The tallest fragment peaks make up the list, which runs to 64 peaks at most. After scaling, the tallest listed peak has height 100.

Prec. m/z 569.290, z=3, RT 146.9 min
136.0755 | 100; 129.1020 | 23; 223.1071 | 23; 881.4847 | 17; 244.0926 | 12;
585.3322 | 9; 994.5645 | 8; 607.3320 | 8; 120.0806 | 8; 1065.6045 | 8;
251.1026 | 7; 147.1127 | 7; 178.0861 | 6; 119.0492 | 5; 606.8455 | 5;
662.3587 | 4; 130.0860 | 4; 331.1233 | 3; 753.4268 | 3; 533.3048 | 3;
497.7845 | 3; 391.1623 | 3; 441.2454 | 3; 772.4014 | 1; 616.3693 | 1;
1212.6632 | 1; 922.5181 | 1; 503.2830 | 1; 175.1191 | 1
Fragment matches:
- immonium F, 120.0806
- y1-H2O, 129.1020
- y1-NH3, 130.0860
- immonium Y, 136.0755
- y1, 147.1127
- a2, 223.1071
- int DQ, 244.0926
- b2, 251.1026
- int SDQ, 331.1233
- int DQF, 391.1623
- y8++, 441.2454
- y9++, 497.7845
- y4, 503.2830
- y10++, 533.3048
- y11++, 606.8455
- y5, 616.3693
- y12-NH3++, 662.3587
- y6, 753.4268
- y8, 881.4847
- y9, 994.5645
- y10, 1065.6045
- y11, 1212.6632
Possible sequences:
  YSDQFALGAHLDLQK (prob. 0.99)
Formula: C77H116N20O24
Cleavages seen: 9 of 14
Protein match: Carbohydrate-selective porin (oprB-I, Q88P34)
Location: 79-93
Taxon: Pseudomonas putida

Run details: The sample originates from Pseudomonas putida KT2440. Recorded for this sample: strain: PaW85 (KT2440 isogenic); material: whole cells; genotype: wild type; medium: M9 glucose + casamino acids; time: mid-log phase. Protein digestion was performed with trypsin. Instrument of acquisition: LTQ Orbitrap XL.